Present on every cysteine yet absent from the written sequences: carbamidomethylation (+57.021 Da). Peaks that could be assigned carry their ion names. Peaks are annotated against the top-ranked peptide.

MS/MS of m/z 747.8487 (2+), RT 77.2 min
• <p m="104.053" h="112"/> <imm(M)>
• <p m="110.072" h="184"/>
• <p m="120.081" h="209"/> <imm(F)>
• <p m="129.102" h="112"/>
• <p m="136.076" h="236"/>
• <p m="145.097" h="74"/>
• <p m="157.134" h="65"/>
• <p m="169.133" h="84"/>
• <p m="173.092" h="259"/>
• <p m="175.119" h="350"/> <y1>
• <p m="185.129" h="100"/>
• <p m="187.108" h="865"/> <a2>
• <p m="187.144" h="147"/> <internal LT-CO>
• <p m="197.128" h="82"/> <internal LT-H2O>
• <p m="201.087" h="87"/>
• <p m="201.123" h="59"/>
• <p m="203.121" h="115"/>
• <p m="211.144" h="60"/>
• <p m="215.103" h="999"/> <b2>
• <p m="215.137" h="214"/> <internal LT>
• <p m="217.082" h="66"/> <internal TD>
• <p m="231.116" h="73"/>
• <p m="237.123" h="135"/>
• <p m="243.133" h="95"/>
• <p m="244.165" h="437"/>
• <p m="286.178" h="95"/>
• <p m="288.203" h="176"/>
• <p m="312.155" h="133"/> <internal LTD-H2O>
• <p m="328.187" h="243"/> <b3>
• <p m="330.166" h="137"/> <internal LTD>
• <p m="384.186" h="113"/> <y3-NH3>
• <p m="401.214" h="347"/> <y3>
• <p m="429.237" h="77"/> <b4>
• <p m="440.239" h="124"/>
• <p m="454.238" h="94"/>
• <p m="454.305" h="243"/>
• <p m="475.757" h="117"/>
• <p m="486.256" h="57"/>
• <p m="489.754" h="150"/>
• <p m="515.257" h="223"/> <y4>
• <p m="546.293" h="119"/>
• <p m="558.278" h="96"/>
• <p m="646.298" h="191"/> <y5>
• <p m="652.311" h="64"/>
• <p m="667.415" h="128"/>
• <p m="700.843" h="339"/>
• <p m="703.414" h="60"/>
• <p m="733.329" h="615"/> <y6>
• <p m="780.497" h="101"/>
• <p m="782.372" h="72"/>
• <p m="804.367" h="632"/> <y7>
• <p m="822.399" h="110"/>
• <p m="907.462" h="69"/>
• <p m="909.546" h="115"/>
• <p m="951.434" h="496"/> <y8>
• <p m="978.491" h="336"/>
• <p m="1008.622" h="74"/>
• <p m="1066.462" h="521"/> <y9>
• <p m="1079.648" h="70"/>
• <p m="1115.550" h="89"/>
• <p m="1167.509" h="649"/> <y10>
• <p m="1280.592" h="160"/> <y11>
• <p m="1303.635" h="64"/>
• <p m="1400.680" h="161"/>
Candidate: DVLTDFASMNPER
Posterior probability: 98%
Molecular formula: C63H99N17O23S | Monoisotopic mass: 1493.6820 Da | Precursor error: +0.5 ppm | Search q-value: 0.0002 | Stretches of unproven order: D1-V2, P11-E12
Apparently also in the isolation window: AEAHKDALAALMVTYPSTHGVFEEEIR (4+, m/z 747.12): 201.09 -> b2, 288.20 -> y2, 822.40 -> y6, 907.46 -> b9, 978.49 -> y8, 1115.55 -> y9, 1303.64 -> y11, 1400.68 -> y12

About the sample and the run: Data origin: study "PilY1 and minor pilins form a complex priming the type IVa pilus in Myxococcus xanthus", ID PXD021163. Organism(s): Myxococcus xanthus DK 1622. Conditions of this sample: strain: DK1622 derivative. Protease used: trypsin. The experiment used Q Exactive as its mass spectrometer.